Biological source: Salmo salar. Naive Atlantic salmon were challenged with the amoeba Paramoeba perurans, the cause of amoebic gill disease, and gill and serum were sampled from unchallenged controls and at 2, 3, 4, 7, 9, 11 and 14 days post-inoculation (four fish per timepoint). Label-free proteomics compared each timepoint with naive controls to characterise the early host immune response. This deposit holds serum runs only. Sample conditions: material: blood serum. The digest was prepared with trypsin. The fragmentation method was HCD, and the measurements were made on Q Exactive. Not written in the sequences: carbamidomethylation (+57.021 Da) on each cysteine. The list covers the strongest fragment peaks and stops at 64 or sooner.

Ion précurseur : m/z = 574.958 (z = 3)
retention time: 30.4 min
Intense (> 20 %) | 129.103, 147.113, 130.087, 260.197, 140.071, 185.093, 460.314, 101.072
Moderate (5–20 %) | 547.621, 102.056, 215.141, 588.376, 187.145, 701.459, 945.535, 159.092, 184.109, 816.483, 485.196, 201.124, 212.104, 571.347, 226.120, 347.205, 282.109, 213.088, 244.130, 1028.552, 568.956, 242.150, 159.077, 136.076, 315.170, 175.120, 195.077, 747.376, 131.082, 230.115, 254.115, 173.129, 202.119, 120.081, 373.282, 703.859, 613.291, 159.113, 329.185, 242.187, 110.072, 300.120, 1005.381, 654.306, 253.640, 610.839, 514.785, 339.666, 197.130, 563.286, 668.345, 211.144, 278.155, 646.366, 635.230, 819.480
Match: QTSADKM[+15.9949]EDLQSLLK
Posterior probability: 99%
Mods: oxidation on M7
Explained intensity: 67%
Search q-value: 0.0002
Residues whose order the peaks leave open: Q1-T2, K6-M7
Marked peaks: a1 (101.07) | immonium E (102.06) | y1-H2O (129.10) | y1-NH3 (130.09) | internal SA-CO (131.08) | y1 (147.11) | internal SA (159.08) | internal SL-CO (173.13) | y3++ (187.15) | internal SL (201.12) | a2 (202.12) | b2-H2O (212.10) | b2-NH3 (213.09) | b2 (230.12) | internal LQ (242.15) | y2-H2O (242.19) | internal DK (244.13) | y2 (260.20) | b3-NH3 (300.12) | internal ADK (315.17) | internal LQS (329.19) | y3 (373.28) | y4 (460.31) | b5-H2O (485.20) | prec-H2O+++ (568.96) | y5-NH3 (571.35) | y5 (588.38) | y10++ (610.84) | b6-H2O (613.29) | y11++ (668.35) | y6 (701.46) | y12++ (703.86) | y13++ (747.38) | y7 (816.48) | y8 (945.54) | b9-NH3 (1005.38)